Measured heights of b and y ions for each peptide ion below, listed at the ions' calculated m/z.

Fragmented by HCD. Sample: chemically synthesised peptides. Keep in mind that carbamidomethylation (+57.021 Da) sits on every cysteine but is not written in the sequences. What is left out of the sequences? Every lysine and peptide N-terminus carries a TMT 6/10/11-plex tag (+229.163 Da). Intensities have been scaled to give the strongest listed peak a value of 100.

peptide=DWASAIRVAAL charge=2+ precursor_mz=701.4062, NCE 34
picco 132.102 int. 3 = y1; picco 203.139 int. 6 = y2; picco 345.197 int. 100 = b1; picco 515.288 int. 20 = b7^2+; picco 531.276 int. 14 = b2;
picco 564.822 int. 6 = b8^2+; picco 600.340 int. 15 = b9^2+; picco 602.314 int. 8 = b3; picco 635.859 int. 15 = b10^2+; picco 689.346 int. 13 = b4;
picco 713.467 int. 5 = y7; picco 760.383 int. 29 = b5; picco 800.499 int. 13 = y8; picco 871.536 int. 19 = y9; picco 873.467 int. 9 = b6;
picco 1057.615 int. 35 = y10

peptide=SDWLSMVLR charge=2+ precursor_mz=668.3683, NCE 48
picco 175.119 int. 95 = y1; picco 288.203 int. 13 = y2; picco 317.202 int. 16 = b1; picco 387.271 int. 7 = y3; picco 432.229 int. 100 = b2;
picco 518.312 int. 4 = y4; picco 605.344 int. 6 = y5; picco 618.308 int. 45 = b3; picco 718.428 int. 4 = y6; picco 731.393 int. 23 = b4;
picco 818.425 int. 30 = b5; picco 904.507 int. 15 = y7; picco 949.465 int. 4 = b6; picco 1019.534 int. 1 = y8

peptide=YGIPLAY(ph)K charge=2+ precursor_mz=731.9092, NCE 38
picco 376.276 int. 34 = y1; picco 393.234 int. 30 = b1; picco 450.255 int. 100 = b2; picco 450.743 int. 5 = y5^2+; picco 563.339 int. 98 = b3;
picco 619.305 int. 19 = y2; picco 660.392 int. 4 = b4; picco 690.343 int. 25 = y3; picco 773.476 int. 11 = b5; picco 803.427 int. 7 = y4;
picco 844.513 int. 8 = b6; picco 900.479 int. 94 = y5; picco 1013.563 int. 4 = y6; picco 1070.585 int. 10 = y7; picco 1087.543 int. 3 = b7